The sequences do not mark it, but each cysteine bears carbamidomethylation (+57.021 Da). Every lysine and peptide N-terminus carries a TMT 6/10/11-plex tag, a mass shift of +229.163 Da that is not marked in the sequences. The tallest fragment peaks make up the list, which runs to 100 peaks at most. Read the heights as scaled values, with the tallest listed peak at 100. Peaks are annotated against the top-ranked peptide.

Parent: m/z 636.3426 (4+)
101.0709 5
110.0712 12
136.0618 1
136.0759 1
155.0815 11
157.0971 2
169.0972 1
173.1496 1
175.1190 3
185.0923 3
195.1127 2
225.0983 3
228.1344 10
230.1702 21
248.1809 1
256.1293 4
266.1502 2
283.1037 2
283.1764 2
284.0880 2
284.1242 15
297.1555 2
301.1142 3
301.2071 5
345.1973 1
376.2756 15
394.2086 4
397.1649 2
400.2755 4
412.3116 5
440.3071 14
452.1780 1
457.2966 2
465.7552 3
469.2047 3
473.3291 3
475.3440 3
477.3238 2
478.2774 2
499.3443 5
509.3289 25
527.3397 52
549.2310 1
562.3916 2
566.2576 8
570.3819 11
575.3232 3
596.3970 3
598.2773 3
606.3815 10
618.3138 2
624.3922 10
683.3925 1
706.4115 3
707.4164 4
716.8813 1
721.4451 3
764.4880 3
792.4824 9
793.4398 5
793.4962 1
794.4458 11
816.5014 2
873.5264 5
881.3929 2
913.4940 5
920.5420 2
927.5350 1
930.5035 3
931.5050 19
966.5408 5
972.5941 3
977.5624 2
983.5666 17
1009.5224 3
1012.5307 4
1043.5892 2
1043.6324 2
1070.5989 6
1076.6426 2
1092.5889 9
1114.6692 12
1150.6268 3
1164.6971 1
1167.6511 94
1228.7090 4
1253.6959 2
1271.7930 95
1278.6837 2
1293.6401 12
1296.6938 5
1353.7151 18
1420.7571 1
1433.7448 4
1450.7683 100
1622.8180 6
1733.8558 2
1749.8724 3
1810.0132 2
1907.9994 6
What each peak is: y11 1450.7683 | y8 1167.6511 | b3 527.3397 | b3-H2O 509.3289 | tag ion 230.1702 | y10 1353.7151 | y6 983.5666 | int PGE 284.1242 | y1 376.2756 | b2 440.3071 | y3 570.3819 | int PG 155.0815 | b4-H2O 606.3815 | b4 624.3922 | b9 1092.5889 | b6 792.4824 | int PPAQGD 566.2576 | y7 1070.5989 | y13 1622.8180 | a3 499.3443 | a2 412.3116 | y9 1296.6938 | imm(Q) 101.0709 | y6-NH3 966.5408 | int PPAQ 394.2086 | y11-NH3 1433.7448 | a4 596.3970 | y2 473.3291 | y8-NH3 1150.6268 | a6 764.4880 | int QGD 301.1142 | b5 721.4451 | int PSPCR 598.2773 | int PAQGD 469.2047 | y8-H2O^2 575.3232 | int SP 185.0923 | int PAQ 297.1555 | int PPA 266.1502 | b7 920.5420 | int SP-CO 157.0971 | y14-NH3 1733.8558 | y9-H2O 1278.6837 | b8 977.5624 | int PP 195.1127 | int PA 169.0972 | y11-H2O^2 716.8813
Candidates, best first:
1. PLSPPAQGDPGEPSPCRPPK (0.99)
Modifications: only the fixed ones
Formula: C106[13C]8H182N28[15N]2O33S
Calculated monoisotopic mass: 2541.3415 Da
Mass error: -0.1 ppm
Explained intensity: 65%
Bonds covered: 16 of 19
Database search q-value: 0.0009
Protein: Beta/gamma crystallin domain-containing protein 1 (CRYBG1, Q9Y4K1)

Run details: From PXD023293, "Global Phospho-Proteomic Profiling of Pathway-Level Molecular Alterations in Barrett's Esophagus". Material from Homo sapiens was analysed. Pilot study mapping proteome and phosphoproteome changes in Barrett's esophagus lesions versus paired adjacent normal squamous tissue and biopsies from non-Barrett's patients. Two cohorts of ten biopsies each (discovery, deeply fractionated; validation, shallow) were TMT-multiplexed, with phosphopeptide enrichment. Sample conditions: material: esophageal biopsy; multiplexed: Barrett's esophagus, paired adjacent normal and non-Barrett's control biopsies. Protein digestion was performed with trypsin. Acquisition instrument: Q Exactive HF-X. Where isotope peaks gave a fragment's charge, it was converted to its singly charged m/z.